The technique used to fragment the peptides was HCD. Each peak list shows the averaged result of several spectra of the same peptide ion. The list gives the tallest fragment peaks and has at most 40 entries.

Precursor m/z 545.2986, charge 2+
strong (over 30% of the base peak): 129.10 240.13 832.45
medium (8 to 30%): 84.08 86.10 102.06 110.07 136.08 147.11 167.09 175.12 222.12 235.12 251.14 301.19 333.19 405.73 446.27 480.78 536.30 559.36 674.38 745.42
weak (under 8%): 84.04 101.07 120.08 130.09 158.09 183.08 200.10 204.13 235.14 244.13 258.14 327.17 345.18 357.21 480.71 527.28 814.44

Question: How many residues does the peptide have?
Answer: Residue count: 10.

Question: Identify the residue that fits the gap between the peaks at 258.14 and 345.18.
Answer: The interval measures 87.04 and matches serine (S), residue mass 87.03.

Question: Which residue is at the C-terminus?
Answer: R (arginine).

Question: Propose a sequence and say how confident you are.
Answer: EKSADIISAR
Conf.: secure
Not ruled out: none

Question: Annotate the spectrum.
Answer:
832.45  y8
240.13  b2-18
84.08  imm K-17
175.12  y1
86.10  imm L/I
536.30  precursor-18^2+
559.36  y5
446.27  y4
674.38  y6
745.42  y7
333.19  y3
480.78  y9^2+
102.06  a1
84.04  imm E-18
258.14  b2
327.17  b3-18
814.44  y8-18
345.18  b3
158.09  y1-17

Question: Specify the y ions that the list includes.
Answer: y1, y3, y4, y5, y6, y7, y8 and y9.

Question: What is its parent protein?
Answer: Periplasmic chaperone PpiD (ppiD, P0ADY1), residues 301 to 310.